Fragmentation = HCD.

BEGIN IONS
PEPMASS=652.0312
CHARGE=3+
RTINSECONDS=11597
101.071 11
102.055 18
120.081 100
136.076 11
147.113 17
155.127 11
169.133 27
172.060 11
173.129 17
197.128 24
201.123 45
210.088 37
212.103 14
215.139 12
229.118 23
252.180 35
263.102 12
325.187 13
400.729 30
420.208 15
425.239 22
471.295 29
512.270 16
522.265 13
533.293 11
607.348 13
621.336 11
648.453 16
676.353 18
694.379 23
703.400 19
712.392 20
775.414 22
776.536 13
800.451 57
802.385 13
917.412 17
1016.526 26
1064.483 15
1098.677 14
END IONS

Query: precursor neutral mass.
1953.072 Da. Working: subtract the proton mass 1.00728 from the m/z, then multiply by 3.

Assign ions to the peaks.
800.451 y8; 400.729 y8^2; 169.133 a2; 1016.526 y10; 197.128 b2; 694.379 b7-H2O; 425.239 b4; 712.392 b7; 703.400 y7; 102.055 imm E; 147.113 y1; 512.270 b5; 420.208 y4; 607.348 b6-H2O; 533.293 y5

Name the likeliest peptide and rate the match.
  PVLDSISIIDTPGILSGEK 99%

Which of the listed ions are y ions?
y1, y4, y5, y7, y8 and y10.

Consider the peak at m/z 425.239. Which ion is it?
m/z 425.239 = b4; the first 4 residues (PVLD), charge 1+.